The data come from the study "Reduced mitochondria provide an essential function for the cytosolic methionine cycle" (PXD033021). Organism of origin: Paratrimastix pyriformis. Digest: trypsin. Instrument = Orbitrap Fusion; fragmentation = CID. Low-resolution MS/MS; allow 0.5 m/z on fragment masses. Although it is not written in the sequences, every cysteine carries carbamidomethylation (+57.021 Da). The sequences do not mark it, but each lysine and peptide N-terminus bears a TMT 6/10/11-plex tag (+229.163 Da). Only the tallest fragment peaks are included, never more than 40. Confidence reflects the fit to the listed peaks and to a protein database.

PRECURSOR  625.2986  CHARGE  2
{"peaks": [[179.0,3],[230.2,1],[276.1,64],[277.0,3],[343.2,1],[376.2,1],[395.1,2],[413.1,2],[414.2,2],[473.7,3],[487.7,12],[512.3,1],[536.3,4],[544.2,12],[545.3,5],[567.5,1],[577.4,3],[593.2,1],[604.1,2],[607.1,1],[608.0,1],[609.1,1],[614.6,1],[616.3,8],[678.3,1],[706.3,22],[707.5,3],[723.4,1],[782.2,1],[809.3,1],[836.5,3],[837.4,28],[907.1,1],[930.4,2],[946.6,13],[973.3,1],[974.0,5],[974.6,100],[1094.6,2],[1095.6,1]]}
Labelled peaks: {"b6": 974.6, "y2": 276.1, "b5": 837.4, "b4": 706.3, "a6": 946.6, "y4": 544.2, "b6²⁺": 487.7, "parent-H2O²⁺": 616.3, "y4+i": 545.3, "b7²⁺": 536.3, "y1": 179.0, "b3": 577.4, "b4+i": 707.5, "b2": 414.2, "y3": 413.1, "b1": 343.2}
Best match: LAYEMHPC (99%)
Modified residues: only the fixed ones
Chemical formula: C52[13C]4H85N12[15N]O15S2
Calculated monoisotopic mass: 1248.5834 Da
Precursor error: -0.6 ppm
Share of listed intensity explained: 87%
Backbone bonds with an ion: 7 of 7
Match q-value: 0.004
Protein: Pyruvate:ferredoxin oxidoreductase (PAPYR_7937, A0ABQ8UEB4)
Residues: 102-109
Precursor neutral mass: 1248.583 Da
Order not fixed by the main ion series: none